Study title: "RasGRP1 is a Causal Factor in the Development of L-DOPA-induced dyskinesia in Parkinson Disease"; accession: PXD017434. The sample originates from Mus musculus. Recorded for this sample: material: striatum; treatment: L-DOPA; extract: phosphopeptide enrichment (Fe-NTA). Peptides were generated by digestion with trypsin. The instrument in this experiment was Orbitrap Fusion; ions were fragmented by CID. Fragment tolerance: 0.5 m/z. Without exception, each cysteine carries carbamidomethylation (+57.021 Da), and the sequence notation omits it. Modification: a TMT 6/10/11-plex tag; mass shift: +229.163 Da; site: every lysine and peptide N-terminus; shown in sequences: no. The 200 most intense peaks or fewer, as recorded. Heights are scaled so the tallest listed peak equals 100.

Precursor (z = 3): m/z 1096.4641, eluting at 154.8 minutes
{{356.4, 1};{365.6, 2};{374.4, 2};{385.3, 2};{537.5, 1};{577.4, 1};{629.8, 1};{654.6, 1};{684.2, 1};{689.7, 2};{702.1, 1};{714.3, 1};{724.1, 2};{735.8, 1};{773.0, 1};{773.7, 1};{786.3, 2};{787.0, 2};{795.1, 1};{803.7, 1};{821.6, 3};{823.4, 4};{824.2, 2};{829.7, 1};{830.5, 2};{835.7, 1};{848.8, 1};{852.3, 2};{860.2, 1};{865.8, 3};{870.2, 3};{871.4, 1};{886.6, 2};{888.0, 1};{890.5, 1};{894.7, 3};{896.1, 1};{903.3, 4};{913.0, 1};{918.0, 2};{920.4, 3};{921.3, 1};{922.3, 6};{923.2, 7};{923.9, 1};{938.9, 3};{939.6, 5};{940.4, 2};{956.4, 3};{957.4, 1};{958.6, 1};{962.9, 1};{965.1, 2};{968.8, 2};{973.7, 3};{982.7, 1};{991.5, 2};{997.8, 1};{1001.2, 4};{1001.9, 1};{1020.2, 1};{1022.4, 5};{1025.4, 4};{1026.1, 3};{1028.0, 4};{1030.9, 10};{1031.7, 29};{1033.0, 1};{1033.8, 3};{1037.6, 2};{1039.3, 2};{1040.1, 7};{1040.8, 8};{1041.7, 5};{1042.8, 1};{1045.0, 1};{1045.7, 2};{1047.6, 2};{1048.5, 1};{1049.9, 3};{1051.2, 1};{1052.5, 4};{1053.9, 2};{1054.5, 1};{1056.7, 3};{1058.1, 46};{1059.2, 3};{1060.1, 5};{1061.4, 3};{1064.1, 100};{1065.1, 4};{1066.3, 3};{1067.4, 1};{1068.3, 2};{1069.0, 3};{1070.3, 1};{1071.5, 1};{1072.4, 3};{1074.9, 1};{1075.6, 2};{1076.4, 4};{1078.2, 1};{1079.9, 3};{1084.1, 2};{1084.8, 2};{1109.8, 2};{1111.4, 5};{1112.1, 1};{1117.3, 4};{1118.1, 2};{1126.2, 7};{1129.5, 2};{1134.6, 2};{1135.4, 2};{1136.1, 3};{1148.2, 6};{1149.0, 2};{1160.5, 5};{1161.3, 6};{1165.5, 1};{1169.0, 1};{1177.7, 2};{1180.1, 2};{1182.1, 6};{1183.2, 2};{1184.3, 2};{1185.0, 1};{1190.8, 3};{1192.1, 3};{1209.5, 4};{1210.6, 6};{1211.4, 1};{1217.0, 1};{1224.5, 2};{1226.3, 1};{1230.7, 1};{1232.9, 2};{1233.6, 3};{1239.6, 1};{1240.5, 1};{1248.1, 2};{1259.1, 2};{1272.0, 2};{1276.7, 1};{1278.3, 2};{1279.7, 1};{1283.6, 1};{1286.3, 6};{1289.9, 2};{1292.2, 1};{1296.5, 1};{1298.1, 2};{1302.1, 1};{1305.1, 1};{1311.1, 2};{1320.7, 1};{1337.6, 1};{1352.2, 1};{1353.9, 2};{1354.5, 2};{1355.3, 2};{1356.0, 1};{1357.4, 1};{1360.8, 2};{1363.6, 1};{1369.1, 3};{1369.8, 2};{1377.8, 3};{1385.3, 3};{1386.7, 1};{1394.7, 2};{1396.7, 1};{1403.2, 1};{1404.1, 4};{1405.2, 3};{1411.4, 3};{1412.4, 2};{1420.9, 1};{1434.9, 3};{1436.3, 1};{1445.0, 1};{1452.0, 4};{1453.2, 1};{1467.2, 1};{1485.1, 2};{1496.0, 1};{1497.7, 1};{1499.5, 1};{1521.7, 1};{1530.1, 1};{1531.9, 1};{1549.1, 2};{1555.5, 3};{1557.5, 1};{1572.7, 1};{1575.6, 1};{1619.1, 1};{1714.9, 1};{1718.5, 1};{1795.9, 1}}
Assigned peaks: 385.3 is y3, 823.4 is b5, 870.2 is y7, 871.4 is y7 M+1, 922.3 is b6, 938.9 is b16++, 973.7 is b17-H3PO4++, 1030.9 is b18-H3PO4++, 1064.1 is prec-H3PO4+++, 1072.4 is y9, 1079.9 is b18++, 1111.4 is y10-H2O, 1177.7 is b9, 1209.5 is b21++, 1377.8 is b11, 1411.4 is y12, 1412.4 is y12 M+1, 1434.9 is b12
Putative peptide: YSDVEVPASVTGHSFAS(ph)DGDSGTCS(ph)PLR (about even); alternatively YSDVEVPASVTGHS(ph)FASDGDSGTCS(ph)PLR (less likely); alternatively YSDVEVPASVTGHSFAS(ph)DGDSGT(ph)CSPLR (less likely); alternatively YSDVEVPASVTGHSFASDGDS(ph)GTCS(ph)PLR (less likely)
The site of the modification is ambiguous.
Protein's organism: Mus musculus; Measured neutral mass: 3286.370 Da